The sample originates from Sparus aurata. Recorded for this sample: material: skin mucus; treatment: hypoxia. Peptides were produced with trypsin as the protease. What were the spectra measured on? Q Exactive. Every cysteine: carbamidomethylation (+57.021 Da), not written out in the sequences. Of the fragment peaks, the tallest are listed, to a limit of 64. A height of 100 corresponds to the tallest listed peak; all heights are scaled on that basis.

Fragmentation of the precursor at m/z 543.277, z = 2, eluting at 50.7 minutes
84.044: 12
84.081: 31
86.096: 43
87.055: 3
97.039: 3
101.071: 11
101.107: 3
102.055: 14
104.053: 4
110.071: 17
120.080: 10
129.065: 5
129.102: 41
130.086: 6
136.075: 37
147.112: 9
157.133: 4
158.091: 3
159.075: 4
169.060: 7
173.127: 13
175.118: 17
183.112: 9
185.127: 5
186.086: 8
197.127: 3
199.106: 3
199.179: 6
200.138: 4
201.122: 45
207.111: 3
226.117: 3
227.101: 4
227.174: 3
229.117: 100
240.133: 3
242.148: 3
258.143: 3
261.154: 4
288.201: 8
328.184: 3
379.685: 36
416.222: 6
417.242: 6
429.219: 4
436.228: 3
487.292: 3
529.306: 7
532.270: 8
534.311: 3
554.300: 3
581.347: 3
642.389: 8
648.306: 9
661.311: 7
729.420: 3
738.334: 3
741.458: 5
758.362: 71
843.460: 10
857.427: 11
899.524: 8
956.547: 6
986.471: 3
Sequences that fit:
- VEVPEDELR (prob. 99%)
Mods: none | Theoretical neutral mass: 1084.5401 Da | Intensity explained: 54% | Bond coverage: 8 of 8 | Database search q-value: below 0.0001 | Residues whose order the peaks leave open: none
What each peak is: immonium E-H2O (84.044), immonium L/I (86.096), immonium E (102.055), y1-NH3 (158.091), y1 (175.118), internal VP (197.127), internal PE-CO (199.106), a2 (201.122), internal PE (227.101), b2 (229.117), y2 (288.201), b3 (328.184), y6^2 (379.685), y3 (417.242), y7^2 (429.219), y4 (532.270), y5 (661.311), y6 (758.362), y7 (857.427), y8 (986.471)